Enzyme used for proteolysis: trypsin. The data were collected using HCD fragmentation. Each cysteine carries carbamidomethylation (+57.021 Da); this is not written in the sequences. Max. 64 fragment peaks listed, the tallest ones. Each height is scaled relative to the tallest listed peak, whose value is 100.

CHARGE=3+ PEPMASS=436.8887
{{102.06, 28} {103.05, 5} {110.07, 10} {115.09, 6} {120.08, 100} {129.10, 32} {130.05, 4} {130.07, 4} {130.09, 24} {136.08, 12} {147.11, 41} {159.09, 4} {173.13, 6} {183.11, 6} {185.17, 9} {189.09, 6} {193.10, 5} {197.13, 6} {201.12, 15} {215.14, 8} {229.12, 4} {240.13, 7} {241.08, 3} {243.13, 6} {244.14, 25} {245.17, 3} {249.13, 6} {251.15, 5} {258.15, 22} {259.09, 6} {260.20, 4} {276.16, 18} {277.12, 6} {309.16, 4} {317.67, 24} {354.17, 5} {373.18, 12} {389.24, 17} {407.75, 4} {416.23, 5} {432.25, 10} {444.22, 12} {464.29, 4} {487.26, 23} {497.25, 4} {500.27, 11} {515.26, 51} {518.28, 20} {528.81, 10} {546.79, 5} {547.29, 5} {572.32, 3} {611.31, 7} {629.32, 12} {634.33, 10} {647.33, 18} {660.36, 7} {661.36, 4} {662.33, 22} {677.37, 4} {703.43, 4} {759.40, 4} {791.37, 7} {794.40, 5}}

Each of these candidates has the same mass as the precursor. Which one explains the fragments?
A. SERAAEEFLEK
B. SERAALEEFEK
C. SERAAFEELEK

Answer: C
b and y ion matches: 9 for A, 8 for B and 13 for C.

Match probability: 99%
Ions assigned: 102.06: imm. E, 120.08: imm. F, 129.10: y1-H2O, 130.07: y2-NH3 2+, 130.09: y1-NH3, 147.11: y1, 189.09: a2, 215.14: internal EL-CO, 241.08: internal EE-H2O, 243.13: internal EL, 249.13: b5-H2O 2+, 258.15: y2-H2O, 259.09: internal EE, 276.16: y2, 277.12: internal FE, 373.18: b3, 389.24: y3, 416.23: a4, 444.22: b4, 487.26: a5, 497.25: b5-H2O, 500.27: y4-H2O, 515.26: b5, 518.28: y4, 546.79: y9 2+, 611.31: y10 2+, 629.32: y5-H2O, 634.33: a6, 647.33: y5, 662.33: b6, 791.37: b7, 794.40: y6